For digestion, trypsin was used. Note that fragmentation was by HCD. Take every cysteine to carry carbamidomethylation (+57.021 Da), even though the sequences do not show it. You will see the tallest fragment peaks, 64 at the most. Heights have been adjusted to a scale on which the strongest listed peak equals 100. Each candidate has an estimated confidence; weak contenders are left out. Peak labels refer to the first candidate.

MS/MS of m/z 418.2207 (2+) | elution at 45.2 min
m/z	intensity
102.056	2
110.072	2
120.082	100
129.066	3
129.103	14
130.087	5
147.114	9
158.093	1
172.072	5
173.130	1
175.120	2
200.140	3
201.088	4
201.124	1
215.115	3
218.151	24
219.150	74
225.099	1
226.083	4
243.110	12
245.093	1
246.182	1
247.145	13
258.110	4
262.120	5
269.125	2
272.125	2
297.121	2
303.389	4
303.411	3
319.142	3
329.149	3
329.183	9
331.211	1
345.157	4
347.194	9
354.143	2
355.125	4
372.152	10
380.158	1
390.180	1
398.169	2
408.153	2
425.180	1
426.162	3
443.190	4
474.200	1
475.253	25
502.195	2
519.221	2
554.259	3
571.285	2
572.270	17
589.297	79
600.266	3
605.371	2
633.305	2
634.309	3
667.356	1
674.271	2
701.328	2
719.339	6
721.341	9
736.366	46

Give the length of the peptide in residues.
Number of residues: 8.

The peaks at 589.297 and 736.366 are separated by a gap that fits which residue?
A gap of 147.069 fits phenylalanine (F), residue mass 147.068.

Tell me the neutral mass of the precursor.
834.427 Da; that is (m/z − 1.00728) times 2.

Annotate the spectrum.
[(147.114, "y1 +K"), (218.151, "y2 +A"), (347.194, "y3 +E"), (475.253, "y5 +GA"), (589.297, "y6 +N"), (736.366, "y7 +F"), (247.145, "b2 +VF"), (129.103, "y1-H2O"), (130.087, "y1-NH3"), (200.140, "y2-H2O"), (201.124, "y2-NH3"), (329.183, "y3-H2O"), (571.285, "y6-H2O"), (572.270, "y6-NH3"), (719.339, "y7-NH3"), (219.150, "a2"), (129.066, "internal GA"), (172.072, "internal NG"), (201.088, "internal AE"), (243.110, "internal NGA"), (258.110, "internal GAE"), (262.120, "internal FN"), (272.125, "internal AEA"), (319.142, "internal FNG"), (329.149, "internal GAEA"), (372.152, "internal NGAE"), (390.180, "internal FNGA"), (102.056, "E immonium"), (120.082, "F immonium")]

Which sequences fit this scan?
VFNGAEAK
Certainty: secure

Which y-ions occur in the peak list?
y1, y2, y3, y5, y6 and y7.

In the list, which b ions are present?
b2.

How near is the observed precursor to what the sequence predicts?
Calculated m/z 418.2191 implies an error of +3.9 ppm.